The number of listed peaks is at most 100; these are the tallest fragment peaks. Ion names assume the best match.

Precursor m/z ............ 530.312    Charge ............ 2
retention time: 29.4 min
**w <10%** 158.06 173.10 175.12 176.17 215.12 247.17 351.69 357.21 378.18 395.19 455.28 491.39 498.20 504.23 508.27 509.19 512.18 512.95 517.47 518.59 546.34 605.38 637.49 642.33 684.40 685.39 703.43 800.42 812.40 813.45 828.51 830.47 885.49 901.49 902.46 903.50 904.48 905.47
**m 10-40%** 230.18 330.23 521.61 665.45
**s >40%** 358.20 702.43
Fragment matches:
175.12 → y1 +R
395.19 → y3 +YG
605.38 → y5 +PL
702.43 → y6 +P
358.20 → b1 +[TMT6plex]-Q
665.45 → b4 +PPL
828.51 → b5 +Y
885.49 → b6 +G
378.18 → y3-17
684.40 → y6-18
685.39 → y6-17
330.23 → a1
521.61 → prec-18^2+
703.43 → y6 iso1
First choice: [TMT6plex]-QPPLYGR
Reliability: near certain, 99%
Matched intensity: 72%
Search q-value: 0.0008
Measured neutral mass: 1058.609 Da
Stretches of unproven order: P3-L4

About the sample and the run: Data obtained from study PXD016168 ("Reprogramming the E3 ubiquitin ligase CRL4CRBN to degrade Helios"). Origin (species): Homo sapiens. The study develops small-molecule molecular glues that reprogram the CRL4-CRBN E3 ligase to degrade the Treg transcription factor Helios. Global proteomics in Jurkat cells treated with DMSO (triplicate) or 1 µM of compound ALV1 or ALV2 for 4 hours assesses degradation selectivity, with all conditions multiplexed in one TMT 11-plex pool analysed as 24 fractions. The sample: run type: fraction series; strain: Jurkat; material: cells; health: T-cell acute lymphoblastic leukemia cell line; time: 4 hours; tmt channels: vehicle (DMSO) x3, ALV1 1 µM, ALV2 1 µM; fraction: 7. The digest was prepared with trypsin. The instrument was Orbitrap Fusion Lumos, and the fragmentation method was CID. Fragment masses are of low resolution, good to about 0.5 m/z.